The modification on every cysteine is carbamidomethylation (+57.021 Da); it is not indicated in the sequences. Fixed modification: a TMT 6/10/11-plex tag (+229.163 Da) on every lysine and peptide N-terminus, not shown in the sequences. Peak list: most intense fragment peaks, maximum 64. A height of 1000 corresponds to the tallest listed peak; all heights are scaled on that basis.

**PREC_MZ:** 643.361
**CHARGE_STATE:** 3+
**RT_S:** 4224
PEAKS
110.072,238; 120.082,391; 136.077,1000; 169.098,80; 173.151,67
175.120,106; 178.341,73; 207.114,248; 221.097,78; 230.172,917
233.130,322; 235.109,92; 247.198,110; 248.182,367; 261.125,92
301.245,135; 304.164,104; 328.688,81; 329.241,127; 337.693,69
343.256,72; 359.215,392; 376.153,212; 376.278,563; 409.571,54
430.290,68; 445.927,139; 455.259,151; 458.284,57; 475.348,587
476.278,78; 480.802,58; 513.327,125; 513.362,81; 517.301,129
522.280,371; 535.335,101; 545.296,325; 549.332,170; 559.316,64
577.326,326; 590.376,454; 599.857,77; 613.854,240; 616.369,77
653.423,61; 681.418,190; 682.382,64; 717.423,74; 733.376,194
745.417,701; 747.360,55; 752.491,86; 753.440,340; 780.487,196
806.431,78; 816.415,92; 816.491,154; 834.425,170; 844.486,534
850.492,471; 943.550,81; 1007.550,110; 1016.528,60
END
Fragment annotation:
376.278,y1 +K
475.348,y2 +V
590.376,y3 +D
753.440,y4 +Y
850.492,y5 +P
329.241,b1 +V
476.278,b2 +M(+15.99)
577.326,b3 +T
745.417,b5 +PA
844.486,b6 +V
1007.550,b7 +Y
513.327,b3-CH4SO
559.316,b3-H2O
681.418,b5-CH4SO
780.487,b6-CH4SO
943.550,b7-CH4SO
301.245,a1
549.332,a3
717.423,a5
816.491,a6
169.098,PA internal
207.114,YA-CO internal
233.130,PY-CO internal
235.109,YA internal
261.125,PY internal
376.153,PYD internal
136.077,imm Y
230.172,intact tag
Sequences that fit:
* VM(+15.99)TPAVYAPYDVK 99%
Theoretical neutral mass: 1927.0531 Da
Intensity explained: 63%
Source protein: Neural cell adhesion molecule L1-like protein (CHL1, O00533)
Protein positions: 772-784
Neutral mass: 1927.061 Da

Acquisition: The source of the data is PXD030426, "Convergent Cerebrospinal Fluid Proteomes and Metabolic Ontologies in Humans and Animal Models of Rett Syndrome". The study's record names Homo sapiens and Rattus norvegicus. The proteins had been digested by trypsin. The fragmentation method was HCD, and the measurements were made on Orbitrap Fusion Lumos.